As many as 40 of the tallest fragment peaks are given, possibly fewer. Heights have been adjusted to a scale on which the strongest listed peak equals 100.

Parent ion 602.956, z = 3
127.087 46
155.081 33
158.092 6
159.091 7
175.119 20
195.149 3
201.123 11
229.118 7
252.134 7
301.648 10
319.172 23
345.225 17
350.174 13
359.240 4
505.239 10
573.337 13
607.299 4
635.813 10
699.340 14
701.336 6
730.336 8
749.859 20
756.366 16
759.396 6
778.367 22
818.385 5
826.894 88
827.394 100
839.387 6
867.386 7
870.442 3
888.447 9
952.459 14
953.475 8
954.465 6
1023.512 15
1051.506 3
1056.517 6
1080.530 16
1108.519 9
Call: unknown

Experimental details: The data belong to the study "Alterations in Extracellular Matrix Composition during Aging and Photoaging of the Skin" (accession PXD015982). Sample species: Homo sapiens. The sample was digested using trypsin. Mass spectrometer used: LTQ Orbitrap Velos.